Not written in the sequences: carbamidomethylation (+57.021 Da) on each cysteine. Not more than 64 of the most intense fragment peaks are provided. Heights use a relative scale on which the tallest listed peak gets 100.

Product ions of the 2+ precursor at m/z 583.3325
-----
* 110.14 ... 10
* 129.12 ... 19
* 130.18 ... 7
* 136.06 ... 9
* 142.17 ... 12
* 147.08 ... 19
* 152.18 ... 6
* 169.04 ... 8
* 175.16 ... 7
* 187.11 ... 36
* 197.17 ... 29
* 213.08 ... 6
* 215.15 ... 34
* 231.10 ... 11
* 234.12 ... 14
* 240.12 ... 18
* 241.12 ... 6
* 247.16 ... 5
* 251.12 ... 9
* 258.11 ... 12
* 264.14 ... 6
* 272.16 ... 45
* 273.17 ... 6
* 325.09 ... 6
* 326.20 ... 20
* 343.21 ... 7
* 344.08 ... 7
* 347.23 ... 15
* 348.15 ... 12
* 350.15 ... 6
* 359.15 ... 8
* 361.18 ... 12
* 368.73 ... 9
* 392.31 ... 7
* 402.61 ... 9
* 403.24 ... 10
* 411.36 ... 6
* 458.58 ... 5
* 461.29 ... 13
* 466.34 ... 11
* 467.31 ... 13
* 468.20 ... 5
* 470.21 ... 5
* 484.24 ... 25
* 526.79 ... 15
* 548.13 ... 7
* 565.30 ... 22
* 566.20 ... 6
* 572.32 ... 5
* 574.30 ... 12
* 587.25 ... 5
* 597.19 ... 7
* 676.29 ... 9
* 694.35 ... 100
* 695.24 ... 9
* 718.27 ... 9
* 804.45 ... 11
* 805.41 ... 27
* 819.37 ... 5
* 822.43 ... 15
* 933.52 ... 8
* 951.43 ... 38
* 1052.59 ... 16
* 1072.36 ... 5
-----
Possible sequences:
1. LTEQPLHLSK 99%
Theoretical neutral mass: 1164.6503 Da
Mass error: +0.1 ppm
Share of listed intensity explained: 56%
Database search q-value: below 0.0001
Peak identities:
* 147.08 = y1+
* 234.12 = y2+
* 347.23 = y3+
* 484.24 = y4+
* 694.35 = y6+
* 822.43 = y7+
* 951.43 = y8+
* 1052.59 = y9+
* 526.79 = y9++
* 215.15 = b2+
* 819.37 = b7+
* 129.12 = y1-H2O+
* 466.34 = y4-H2O+
* 804.45 = y7-H2O+
* 805.41 = y7-NH3+
* 933.52 = y8-H2O+
* 197.17 = b2-H2O+
* 326.20 = b3-H2O+
* 187.11 = a2+
* 574.30 = precursor-H2O++
* 110.14 = immonium H
* 695.24 = y6+ iso1

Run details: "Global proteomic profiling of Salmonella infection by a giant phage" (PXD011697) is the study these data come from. Species sampled: Salmonella phage SPN3US. Sample details: material: cells; medium: M9CA medium with glucose. The peptides come from proteins digested with trypsin. The experiment used Orbitrap Fusion Lumos as its mass spectrometer. MS2 resolution: low (0.5 m/z tolerance).